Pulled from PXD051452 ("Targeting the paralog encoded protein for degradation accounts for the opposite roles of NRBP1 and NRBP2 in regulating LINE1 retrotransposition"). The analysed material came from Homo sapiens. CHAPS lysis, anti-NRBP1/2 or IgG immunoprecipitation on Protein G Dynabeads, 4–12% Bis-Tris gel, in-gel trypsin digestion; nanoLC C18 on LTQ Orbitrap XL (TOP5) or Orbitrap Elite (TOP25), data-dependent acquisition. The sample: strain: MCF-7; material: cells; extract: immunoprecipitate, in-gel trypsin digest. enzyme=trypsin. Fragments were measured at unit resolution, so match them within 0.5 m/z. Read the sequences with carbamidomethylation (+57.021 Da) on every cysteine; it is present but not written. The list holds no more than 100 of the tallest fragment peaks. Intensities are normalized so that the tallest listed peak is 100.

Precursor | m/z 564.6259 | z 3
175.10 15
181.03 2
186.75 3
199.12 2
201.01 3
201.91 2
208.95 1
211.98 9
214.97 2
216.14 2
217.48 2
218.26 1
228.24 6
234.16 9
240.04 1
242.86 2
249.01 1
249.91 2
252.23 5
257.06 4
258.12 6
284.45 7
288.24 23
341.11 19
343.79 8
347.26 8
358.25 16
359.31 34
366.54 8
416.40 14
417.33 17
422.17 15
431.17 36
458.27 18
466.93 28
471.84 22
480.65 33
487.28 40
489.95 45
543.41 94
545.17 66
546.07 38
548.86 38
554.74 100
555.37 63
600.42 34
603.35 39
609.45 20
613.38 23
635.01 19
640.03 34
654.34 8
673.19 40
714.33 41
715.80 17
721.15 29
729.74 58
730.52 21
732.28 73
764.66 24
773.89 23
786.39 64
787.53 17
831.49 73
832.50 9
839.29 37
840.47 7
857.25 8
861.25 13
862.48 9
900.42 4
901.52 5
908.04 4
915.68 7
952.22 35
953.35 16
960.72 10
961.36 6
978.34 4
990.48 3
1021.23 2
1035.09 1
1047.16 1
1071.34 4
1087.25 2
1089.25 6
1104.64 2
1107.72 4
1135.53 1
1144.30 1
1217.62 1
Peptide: VDREITM(ox)VEQQISK [99%]
Elemental formula: C70H122N20O26S | Monoisotopic mass: 1690.8560 Da | Mass error: -0.1 ppm | Share of listed intensity explained: 41% | Cleavages seen: 9 of 13 | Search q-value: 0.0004 | Species: Homo sapiens | Precursor neutral mass: 1690.856 Da | Order taken from the database: V1-D2, R3-I5, S13-K14
Assignments: 214.97 is b2, 234.16 is y2, 347.26 is y3, 416.40 is y7^2, 422.17 is b7-18^2, 431.17 is b7^2, 458.27 is y4-17, 471.84 is b8-18^2, 480.65 is b8^2, 489.95 is y8^2, 545.17 is b9^2, 600.42 is b10-18^2, 603.35 is y5, 609.45 is b10^2, 613.38 is b5, 673.19 is b11^2, 714.33 is b6, 729.74 is b12^2, 732.28 is y6, 831.49 is y7, 832.50 is y7 M+1, 861.25 is b7, 961.36 is y8-17, 978.34 is y8, 1217.62 is b10